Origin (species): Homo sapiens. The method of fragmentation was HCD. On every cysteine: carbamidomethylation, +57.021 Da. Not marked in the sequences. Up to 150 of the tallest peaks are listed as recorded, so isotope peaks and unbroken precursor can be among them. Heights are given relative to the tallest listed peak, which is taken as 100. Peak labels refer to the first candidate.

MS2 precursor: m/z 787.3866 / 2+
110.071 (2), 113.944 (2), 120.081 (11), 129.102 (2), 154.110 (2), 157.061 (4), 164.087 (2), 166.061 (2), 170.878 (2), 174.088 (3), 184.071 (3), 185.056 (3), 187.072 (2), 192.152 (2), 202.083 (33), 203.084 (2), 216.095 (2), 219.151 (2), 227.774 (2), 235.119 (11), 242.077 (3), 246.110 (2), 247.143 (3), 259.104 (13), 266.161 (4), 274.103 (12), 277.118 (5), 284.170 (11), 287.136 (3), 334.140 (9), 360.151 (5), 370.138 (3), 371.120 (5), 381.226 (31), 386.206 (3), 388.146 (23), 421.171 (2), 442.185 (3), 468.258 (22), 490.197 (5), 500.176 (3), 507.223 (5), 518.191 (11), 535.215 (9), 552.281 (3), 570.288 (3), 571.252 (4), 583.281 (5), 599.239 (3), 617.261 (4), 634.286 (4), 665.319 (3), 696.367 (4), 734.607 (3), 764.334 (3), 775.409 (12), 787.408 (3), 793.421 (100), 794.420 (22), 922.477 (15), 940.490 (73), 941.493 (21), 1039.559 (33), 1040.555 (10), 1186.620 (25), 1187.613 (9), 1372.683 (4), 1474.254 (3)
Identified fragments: {"284.17": "y(2)", "381.23": "y(3)", "468.26": "y(4)", "583.28": "y(5)", "696.37": "y(6)", "793.42": "y(7)", "940.49": "y(8)", "1039.56": "y(9)", "1186.62": "y(10)", "1372.68": "y(12)", "202.08": "b(2)", "259.10": "b(3)", "388.15": "b(4)", "535.22": "b(5)", "634.29": "b(6)", "129.10": "y(1)-H2O", "266.16": "y(2)-H2O", "775.41": "y(7)-H2O", "922.48": "y(8)-H2O", "184.07": "b(2)-H2O", "185.06": "b(2)-NH3", "242.08": "b(3)-NH3", "370.14": "b(4)-H2O", "371.12": "b(4)-NH3", "518.19": "b(5)-NH3", "617.26": "b(6)-NH3", "764.33": "b(7)-NH3", "174.09": "a(2)", "360.15": "a(4)", "507.22": "a(5)", "187.07": "GE internal", "219.15": "FV-CO internal", "235.12": "PH internal", "247.14": "FV internal", "274.10": "SGE internal", "277.12": "EF internal", "334.14": "GEF internal", "421.17": "SGEF internal", "110.07": "imm H", "120.08": "imm F", "203.08": "b(2) M+1", "794.42": "y(7) M+1", "941.49": "y(8) M+1", "1040.56": "y(9) M+1"}
Best match: NSGEFVFPLDSPHK [confident]
Molecular formula: C72H104N18O22 | Monoisotopic mass: 1572.7573 Da | Error: +0.9 ppm | Intensity explained: 89% | Order taken from the database: N1-S2, H13-K14